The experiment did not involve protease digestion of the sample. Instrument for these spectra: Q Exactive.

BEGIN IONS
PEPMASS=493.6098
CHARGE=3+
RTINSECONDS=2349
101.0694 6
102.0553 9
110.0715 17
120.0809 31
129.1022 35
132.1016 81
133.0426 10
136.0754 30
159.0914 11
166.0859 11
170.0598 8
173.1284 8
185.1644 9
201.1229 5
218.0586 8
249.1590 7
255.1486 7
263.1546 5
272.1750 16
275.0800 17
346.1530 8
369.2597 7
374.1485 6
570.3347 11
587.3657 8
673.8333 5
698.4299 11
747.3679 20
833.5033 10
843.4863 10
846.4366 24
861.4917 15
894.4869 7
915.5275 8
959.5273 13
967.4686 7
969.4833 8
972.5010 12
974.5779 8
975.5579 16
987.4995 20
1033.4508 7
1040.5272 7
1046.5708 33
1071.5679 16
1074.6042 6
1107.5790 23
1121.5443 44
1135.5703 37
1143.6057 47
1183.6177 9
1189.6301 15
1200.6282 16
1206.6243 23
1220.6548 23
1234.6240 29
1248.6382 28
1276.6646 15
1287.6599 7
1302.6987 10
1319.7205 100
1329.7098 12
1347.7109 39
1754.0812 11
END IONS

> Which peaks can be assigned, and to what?
- 1319.7205: a12
- 132.1016: y1
- 1347.7109: b12
- 136.0754: Imm-Y
- 1248.6382: b11
- 1220.6548: a11
- 275.0800: int(C(+57.02)GG)
- 861.4917: b7
- 1329.7098: b12-H2O
- 570.3347: b5
- 698.4299: b6
- 843.4863: b7-H2O
- 133.0426: Imm-C(cam)
- 185.1644: a2
- 974.5779: b8
- 369.2597: b3
- 374.1485: int(C(+57.02)GGV)

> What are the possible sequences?
VLRSNKYIC(+57.02)GGVL
Conf.: 99%

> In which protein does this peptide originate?
Kallikrein 1-related peptidase b27 (Klk1b27, Q9JM71), residues 42 to 54; the same sequence is also encoded elsewhere (other genes: 1).

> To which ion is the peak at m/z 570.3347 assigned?
At m/z 570.3347: b5, corresponding to the first 5 residues (VLRSN), charge 1+.

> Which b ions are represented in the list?
b3, b5, b6, b7, b8, b11 and b12.